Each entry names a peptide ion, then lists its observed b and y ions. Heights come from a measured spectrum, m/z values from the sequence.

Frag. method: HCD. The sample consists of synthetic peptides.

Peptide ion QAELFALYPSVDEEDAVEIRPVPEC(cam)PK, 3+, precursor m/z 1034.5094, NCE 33
<peaks>
147.11 ... 5 = y1
244.17 ... 15 = y2
404.20 ... 9 = y3
612.82 ... 1 = y10 2+
630.29 ... 23 = y5
697.88 ... 2 = y12 2+
819.91 ... 2 = y14 2+
826.41 ... 6 = y7
884.43 ... 7 = y15 2+
941.95 ... 8 = y16 2+
982.51 ... 9 = y8
991.48 ... 8 = y17 2+
1035.00 ... 30 = y18 2+
1083.52 ... 100 = y19 2+
1095.60 ... 11 = y9
1165.05 ... 35 = y20 2+
1221.60 ... 7 = y21 2+
1224.64 ... 14 = y10
1257.12 ... 6 = y22 2+
1323.71 ... 7 = y11
1330.65 ... 3 = y23 2+
1349.67 ... 2 = b24 2+
1394.75 ... 11 = y12
1509.77 ... 8 = y13
1638.82 ... 5 = y14
1767.86 ... 3 = y15
1882.89 ... 3 = y16
</peaks>

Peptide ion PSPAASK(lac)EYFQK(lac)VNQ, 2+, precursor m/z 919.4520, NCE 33
<peaks>
147.08 ... 45 = y1
185.09 ... 13 = b2
261.12 ... 100 = y2
282.14 ... 6 = b3
353.18 ... 27 = b4
360.19 ... 12 = y3
424.22 ... 32 = b5
511.25 ... 14 = b6
560.30 ... 10 = y4
564.27 ... 1 = y8 2+
688.36 ... 5 = y5
711.37 ... 18 = b7
739.86 ... 13 = b12 2+
743.36 ... 3 = y11 2+
827.41 ... 2 = y13 2+
835.43 ... 1 = y6
840.41 ... 40 = b8
1003.47 ... 34 = b9
1127.54 ... 3 = y8
1150.54 ... 22 = b10
1278.60 ... 37 = b11
1478.72 ... 11 = b12
1577.78 ... 4 = b13
</peaks>

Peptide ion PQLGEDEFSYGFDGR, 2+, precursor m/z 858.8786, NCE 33
<peaks>
175.12 ... 11 = y1
226.12 ... 100 = b2
232.14 ... 56 = y2
339.20 ... 18 = b3
347.17 ... 7 = y3
396.22 ... 3 = b4
494.24 ... 3 = y4
525.27 ... 5 = b5
551.26 ... 15 = y5
640.29 ... 5 = b6
714.32 ... 13 = y6
746.32 ... 1 = y13 2+
769.34 ... 2 = b7
801.35 ... 28 = y7
916.40 ... 1 = b8
948.42 ... 23 = y8
1003.44 ... 1 = b9
1077.46 ... 26 = y9
1192.49 ... 24 = y10
1321.53 ... 10 = y11
1378.55 ... 57 = y12
1491.64 ... 55 = y13
1619.70 ... 3 = y14
</peaks>

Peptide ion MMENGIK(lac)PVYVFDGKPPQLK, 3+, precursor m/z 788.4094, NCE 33
<peaks>
147.11 ... 12 = y1
260.20 ... 10 = y2
384.24 ... 3 = y7 2+
388.26 ... 2 = y3
441.76 ... 2 = y8 2+
485.31 ... 9 = y4
515.29 ... 10 = y9 2+
564.82 ... 3 = y10 2+
582.36 ... 100 = y5
646.36 ... 3 = y11 2+
710.46 ... 5 = y6
744.42 ... 7 = y13 2+
767.48 ... 22 = y7
882.50 ... 28 = y8
1029.57 ... 36 = y9
1052.52 ... 2 = b18 2+
1128.64 ... 9 = y10
1291.70 ... 8 = y11
1487.83 ... 11 = y13
</peaks>

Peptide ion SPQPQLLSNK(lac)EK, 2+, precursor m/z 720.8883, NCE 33
<peaks>
147.11 ... 20 = y1
185.09 ... 14 = b2
276.16 ... 3 = y2
313.15 ... 16 = b3
410.20 ... 3 = b4
476.27 ... 4 = y3
538.26 ... 3 = b5
564.82 ... 17 = y9 2+
590.31 ... 9 = y4
628.85 ... 3 = y10 2+
677.35 ... 34 = y5
790.43 ... 26 = y6
903.51 ... 25 = y7
965.51 ... 4 = b9
1031.57 ... 5 = y8
1128.63 ... 100 = y9
1256.68 ... 7 = y10
</peaks>

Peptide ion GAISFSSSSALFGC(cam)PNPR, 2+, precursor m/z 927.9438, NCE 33
<peaks>
129.07 ... 5 = b2
175.12 ... 14 = y1
242.15 ... 24 = b3
272.17 ... 33 = y2
329.18 ... 19 = b4
386.21 ... 8 = y3
483.27 ... 59 = y4
643.30 ... 24 = y5
700.32 ... 100 = y6
847.39 ... 95 = y7
960.47 ... 58 = y8
1031.51 ... 47 = y9
1118.54 ... 56 = y10
1205.57 ... 61 = y11
1292.61 ... 56 = y12
1379.64 ... 95 = y13
1526.71 ... 25 = y14
1613.74 ... 22 = y15
</peaks>